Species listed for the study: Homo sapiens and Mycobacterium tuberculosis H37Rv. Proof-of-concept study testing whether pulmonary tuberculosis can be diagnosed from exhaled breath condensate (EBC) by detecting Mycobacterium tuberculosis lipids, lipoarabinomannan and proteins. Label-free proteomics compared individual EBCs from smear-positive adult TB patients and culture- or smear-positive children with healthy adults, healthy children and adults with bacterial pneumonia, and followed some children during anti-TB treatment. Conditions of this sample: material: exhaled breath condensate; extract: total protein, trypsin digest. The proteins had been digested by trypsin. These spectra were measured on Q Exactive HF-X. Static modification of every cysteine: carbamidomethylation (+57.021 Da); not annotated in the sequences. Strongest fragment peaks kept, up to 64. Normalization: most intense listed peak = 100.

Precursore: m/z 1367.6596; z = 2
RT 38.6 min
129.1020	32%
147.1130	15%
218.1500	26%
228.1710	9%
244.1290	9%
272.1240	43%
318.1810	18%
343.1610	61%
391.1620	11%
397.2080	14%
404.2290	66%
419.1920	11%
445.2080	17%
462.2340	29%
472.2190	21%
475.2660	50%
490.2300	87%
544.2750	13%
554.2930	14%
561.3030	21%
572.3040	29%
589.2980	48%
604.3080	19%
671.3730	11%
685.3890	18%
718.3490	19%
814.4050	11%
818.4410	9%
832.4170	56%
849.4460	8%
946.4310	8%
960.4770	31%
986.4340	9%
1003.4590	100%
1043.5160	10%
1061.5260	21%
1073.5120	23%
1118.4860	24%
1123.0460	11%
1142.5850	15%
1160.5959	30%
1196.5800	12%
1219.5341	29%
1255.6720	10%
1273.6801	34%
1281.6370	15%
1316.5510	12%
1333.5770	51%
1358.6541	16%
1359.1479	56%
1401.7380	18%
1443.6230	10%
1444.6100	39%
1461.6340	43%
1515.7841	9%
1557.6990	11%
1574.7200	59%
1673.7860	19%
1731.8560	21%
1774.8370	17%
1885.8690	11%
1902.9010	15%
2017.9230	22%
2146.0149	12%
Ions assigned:
y1 +K: 147.1130
y2 +A: 218.1500
y3 +W: 404.2290
y4 +A: 475.2660
y5 +E: 604.3080
y6 +N: 718.3490
y8 +NN: 946.4310
y9 +G: 1003.4590
y10 +D: 1118.4860
y11 +T: 1219.5341
y12 +N: 1333.5770
y13 +Q: 1461.6340
y14 +I: 1574.7200
y15 +V: 1673.7860
y16 +T: 1774.8370
y18 +DQ: 2017.9230
y19 +K: 2146.0149
y19²⁺: 1073.5120
y20²⁺ +V: 1123.0460
y21²⁺ +F: 1196.5800
y23²⁺ +VA: 1281.6370
b3 +GDV: 272.1240
b4 +A: 343.1610
b5 +F: 490.2300
b6 +V: 589.2980
b8 +KD: 832.4170
b9 +Q: 960.4770
b10 +T: 1061.5260
b11 +V: 1160.5959
b12 +I: 1273.6801
b13 +Q: 1401.7380
b14 +N: 1515.7841
b16 +TD: 1731.8560
y1-H2O: 129.1020
y9-NH3: 986.4340
y12-NH3: 1316.5510
y13-H2O: 1443.6230
y13-NH3: 1444.6100
y14-NH3: 1557.6990
b5-H2O: 472.2190
b8-H2O: 814.4050
b10-H2O: 1043.5160
b11-H2O: 1142.5850
b12-H2O: 1255.6720
a3: 244.1290
a5: 462.2340
a6: 561.3030
precursor-H2O²⁺: 1358.6541
precursor-NH3²⁺: 1359.1479
VK internal: 228.1710
VAF internal: 318.1810
Proposed peptide: GDVAFVKDQTVIQNTDGNNNEAWAK
Confidence in the match: 99%
PTMs: none; Chemical formula: C117H180N34O42; Theoretical neutral mass: 2733.2994 Da; Matched intensity: 89%; Backbone bonds with an ion: 22 of 24; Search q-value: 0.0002; Taxon: Bos taurus; Measured neutral mass: 2733.305 Da; Order not shown by the fragments: G1-D2